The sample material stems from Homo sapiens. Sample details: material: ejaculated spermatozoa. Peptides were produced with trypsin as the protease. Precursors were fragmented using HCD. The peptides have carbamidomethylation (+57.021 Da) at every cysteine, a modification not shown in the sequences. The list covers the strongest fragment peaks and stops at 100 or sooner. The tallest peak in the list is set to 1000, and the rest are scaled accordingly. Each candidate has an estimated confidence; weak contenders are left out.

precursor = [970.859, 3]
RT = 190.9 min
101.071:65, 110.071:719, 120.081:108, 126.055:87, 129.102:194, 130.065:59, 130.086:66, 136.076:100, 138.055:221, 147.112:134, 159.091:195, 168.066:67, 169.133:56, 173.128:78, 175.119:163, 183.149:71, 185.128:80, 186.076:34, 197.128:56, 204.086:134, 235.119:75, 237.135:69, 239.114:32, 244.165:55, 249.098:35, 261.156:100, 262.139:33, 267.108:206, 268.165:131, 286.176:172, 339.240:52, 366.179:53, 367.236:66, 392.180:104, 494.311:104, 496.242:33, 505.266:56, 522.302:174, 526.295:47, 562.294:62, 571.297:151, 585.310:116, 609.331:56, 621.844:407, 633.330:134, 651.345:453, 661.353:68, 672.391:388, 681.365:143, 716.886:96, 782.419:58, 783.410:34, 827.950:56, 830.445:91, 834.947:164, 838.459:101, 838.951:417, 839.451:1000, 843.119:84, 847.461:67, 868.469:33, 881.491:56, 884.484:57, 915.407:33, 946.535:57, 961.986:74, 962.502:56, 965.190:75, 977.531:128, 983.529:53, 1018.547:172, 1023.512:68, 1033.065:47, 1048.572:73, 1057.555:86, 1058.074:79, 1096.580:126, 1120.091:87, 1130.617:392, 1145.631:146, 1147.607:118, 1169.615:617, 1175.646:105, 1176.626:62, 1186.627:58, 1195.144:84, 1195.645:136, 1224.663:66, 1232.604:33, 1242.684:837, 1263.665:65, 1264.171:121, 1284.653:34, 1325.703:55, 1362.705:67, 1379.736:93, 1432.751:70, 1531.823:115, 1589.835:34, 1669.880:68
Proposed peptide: LATVHEPVVTQWAVHPPAPAHPSLLDK
Conf.: almost certain, 99%
PTMs: none | Formula: C135H208N36O36 | Theoretical neutral mass: 2909.5552 Da | Share of listed intensity explained: 57% | Bond coverage: 18 of 26 | Measured neutral mass: 2909.555 Da
What each peak is: 147.112 is y1 | 262.139 is y2 | 672.391 is y6 | 977.531 is y9 | 1048.572 is y10 | 1145.631 is y11 | 1242.684 is y12 | 621.844 is y12²⁺ | 1379.736 is y13 | 868.469 is y16²⁺ | 1130.617 is y21²⁺ | 1195.144 is y22²⁺ | 1263.665 is y23²⁺ | 185.128 is b2 | 286.176 is b3 | 522.302 is b5 | 651.345 is b6 | 847.461 is b8 | 946.535 is b9 | 1175.646 is b11 | 681.365 is b12²⁺ | 1432.751 is b13 | 716.886 is b13²⁺ | 1531.823 is b14 | 834.947 is b15²⁺ | 1120.091 is b21²⁺ | 129.102 is y1-H2O | 130.086 is y1-NH3 | 1224.663 is y12-H2O | 1362.705 is y13-NH3 | 1186.627 is y22-NH3²⁺ | 268.165 is b3-H2O | 367.236 is b4-H2O | 633.330 is b6-H2O | 494.311 is a5 | 965.190 is prec-NH3³⁺ | 169.133 is int. PV-CO | 197.128 is int. PV | 235.119 is int. HP | 237.135 is int. VH | 239.114 is int. HE-CO | 249.098 is int. HE-H2O | 267.108 is int. HE | 366.179 is int. VHE | 571.297 is int. PPAPAH | 101.071 is immonium Q | 110.071 is immonium H | 159.091 is immonium W | 1195.645 is y22²⁺ iso1 | 1264.171 is y23²⁺ iso1